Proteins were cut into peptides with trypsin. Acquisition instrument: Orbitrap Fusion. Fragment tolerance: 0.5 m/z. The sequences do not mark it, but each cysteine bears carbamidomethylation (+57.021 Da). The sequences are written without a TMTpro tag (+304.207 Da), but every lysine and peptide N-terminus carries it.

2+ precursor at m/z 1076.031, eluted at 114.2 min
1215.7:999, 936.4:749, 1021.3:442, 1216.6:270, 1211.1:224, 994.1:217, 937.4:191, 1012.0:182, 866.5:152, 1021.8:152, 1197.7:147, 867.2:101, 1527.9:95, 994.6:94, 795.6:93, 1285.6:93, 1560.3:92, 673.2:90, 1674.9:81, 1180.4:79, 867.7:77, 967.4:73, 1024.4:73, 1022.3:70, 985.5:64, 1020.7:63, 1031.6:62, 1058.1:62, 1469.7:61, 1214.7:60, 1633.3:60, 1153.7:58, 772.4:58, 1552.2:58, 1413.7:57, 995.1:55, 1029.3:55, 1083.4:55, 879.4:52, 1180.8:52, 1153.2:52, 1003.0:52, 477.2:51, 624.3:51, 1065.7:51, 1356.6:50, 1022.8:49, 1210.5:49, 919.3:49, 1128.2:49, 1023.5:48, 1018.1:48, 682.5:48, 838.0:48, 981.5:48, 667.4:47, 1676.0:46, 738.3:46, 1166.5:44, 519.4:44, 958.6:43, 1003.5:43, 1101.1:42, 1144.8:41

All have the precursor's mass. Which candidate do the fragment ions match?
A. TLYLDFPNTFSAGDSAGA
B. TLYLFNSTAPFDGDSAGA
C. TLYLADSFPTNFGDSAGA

Option C. Per candidate, the matched b and y ions number 8 for A, 8 for B and 17 for C.

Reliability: 99%
Peaks accounted for: {"y6": 477.2, "y7": 624.3, "y8": 738.3, "y10": 936.4, "y11": 1083.4, "y13": 1285.6, "y14": 1356.6, "y15": 1469.7, "b2": 519.4, "b3": 682.5, "b4": 795.6, "b5": 866.5, "b6": 981.5, "b8": 1215.7, "b10": 1413.7, "b11": 1527.9, "b12": 1674.9, "y10-NH3": 919.3, "b8-H2O": 1197.7, "y10 isotope": 937.4, "b8 isotope": 1216.6, "b12 isotope": 1676.0}